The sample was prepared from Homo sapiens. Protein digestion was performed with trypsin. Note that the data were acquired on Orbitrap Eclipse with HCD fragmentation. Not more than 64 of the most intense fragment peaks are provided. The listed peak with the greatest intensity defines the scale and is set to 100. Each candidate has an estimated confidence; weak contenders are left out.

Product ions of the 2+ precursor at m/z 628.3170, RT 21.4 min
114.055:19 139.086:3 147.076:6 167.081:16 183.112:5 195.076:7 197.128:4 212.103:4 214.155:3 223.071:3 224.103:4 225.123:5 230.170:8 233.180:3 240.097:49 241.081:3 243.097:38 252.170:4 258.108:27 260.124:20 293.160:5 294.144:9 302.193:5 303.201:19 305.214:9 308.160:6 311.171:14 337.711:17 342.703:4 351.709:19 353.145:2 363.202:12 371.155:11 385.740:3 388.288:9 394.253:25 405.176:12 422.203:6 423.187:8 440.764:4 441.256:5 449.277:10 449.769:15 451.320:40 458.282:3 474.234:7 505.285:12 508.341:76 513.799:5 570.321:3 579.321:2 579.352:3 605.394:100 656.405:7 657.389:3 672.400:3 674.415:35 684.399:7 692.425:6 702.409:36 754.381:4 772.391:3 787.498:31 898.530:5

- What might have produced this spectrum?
  [+42.0106]-AEQLS[+79.9663]PGK[+304.2071]
How sure: almost certain, 99%

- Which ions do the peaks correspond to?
  - y1, 451.32
- y2, 508.34
- y3, 605.39
- y4, 772.39
- b1, 114.06
- b2, 243.10
- b3, 371.16
- y4-98, 674.42
- y4-18, 754.38
- y4-98^2+, 337.71
- y5-98, 787.50
- y5-98^2+, 394.25
- y6-98^2+, 458.28
- b3-18, 353.15
- prec-98^2+, 579.32
- internal EQ-18, 240.10
- internal EQ, 258.11
- cleaved tag, 305.21